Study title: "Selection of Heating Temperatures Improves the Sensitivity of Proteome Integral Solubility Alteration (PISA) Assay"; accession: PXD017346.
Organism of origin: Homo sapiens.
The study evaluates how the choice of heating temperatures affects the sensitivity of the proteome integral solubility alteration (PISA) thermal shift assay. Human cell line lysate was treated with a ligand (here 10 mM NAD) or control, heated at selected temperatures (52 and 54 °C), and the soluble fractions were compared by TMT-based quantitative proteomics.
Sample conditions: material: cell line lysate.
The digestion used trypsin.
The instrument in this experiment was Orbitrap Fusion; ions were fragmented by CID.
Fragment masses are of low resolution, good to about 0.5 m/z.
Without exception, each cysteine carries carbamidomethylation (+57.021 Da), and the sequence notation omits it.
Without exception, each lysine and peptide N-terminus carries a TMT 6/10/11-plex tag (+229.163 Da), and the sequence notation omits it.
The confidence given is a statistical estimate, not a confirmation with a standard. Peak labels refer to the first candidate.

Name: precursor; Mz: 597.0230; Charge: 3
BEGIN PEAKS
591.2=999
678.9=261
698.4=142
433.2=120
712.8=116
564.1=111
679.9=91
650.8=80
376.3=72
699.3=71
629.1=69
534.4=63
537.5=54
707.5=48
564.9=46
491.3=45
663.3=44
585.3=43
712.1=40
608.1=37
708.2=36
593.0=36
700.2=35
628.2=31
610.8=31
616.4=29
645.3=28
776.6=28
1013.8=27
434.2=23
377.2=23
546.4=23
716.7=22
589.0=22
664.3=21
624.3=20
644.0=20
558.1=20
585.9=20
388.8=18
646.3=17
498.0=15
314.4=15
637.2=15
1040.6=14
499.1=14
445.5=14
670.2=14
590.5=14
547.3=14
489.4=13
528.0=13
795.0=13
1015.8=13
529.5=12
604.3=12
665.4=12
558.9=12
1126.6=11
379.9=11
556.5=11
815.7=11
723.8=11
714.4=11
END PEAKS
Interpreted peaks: 376.3 [y1 +K], 433.2 [y2 +G], 534.4 [y3 +T], 663.3 [y4 +E], 776.6 [y5 +L], 546.4 [y8(2+) +PSM], 585.3 [b3 +IEL], 698.4 [b4 +I], 1126.6 [b8], 564.1 [b8(2+)], 628.2 [b9(2+) +E], 678.9 [b10(2+) +T], 707.5 [b11(2+) +G], 645.3 [y4-H2O], 591.2 [p-H2O(3+)], 377.2 [y1 M+1], 434.2 [y2 M+1], 664.3 [y4 M+1], 699.3 [b4 M+1]
Call: IELIPSMLETGK
How sure: 0.99
PTMs: only the fixed ones; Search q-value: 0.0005; Taxon: Homo sapiens; Observed mass: 1788.047 Da; Order not shown by the fragments: I1-L3, P5-M7